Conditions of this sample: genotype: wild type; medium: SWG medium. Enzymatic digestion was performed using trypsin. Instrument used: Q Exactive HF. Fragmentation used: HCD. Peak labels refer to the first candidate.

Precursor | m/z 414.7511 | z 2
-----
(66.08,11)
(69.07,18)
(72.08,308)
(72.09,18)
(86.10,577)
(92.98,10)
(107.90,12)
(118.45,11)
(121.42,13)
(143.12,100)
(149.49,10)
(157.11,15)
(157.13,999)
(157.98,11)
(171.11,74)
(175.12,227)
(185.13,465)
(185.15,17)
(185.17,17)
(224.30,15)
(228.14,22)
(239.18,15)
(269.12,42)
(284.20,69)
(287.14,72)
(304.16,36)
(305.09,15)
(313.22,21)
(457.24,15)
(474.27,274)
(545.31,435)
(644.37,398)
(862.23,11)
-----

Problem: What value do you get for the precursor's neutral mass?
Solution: The m/z less the proton mass (1.00728), all multiplied by 2, is 827.488 Da.

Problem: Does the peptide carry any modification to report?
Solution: No.

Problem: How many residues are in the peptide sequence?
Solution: Its length is 7 residues.

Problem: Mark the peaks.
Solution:
157.13: a2
86.10: Imm-L/I
185.13: b2
545.31: y4
644.37: y5
72.08: Imm-V
175.12: y1
287.14: y2-NH3
284.20: b3
304.16: y2
228.14: int. VQ

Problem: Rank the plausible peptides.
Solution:
  AIVQLER | 85%
  something else | 15%

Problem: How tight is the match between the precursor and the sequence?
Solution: The calculated m/z is 414.7505, so the error is +1.4 ppm.

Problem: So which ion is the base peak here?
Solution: m/z 157.13 corresponds to a2, i.e. the first 2 residues (AI), charge 1+, minus CO.

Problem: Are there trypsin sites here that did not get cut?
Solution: Zero missed sites.

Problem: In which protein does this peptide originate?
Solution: Nucleoporin (SMACR_06686, A0A8S8ZEC8), residues 968 to 974.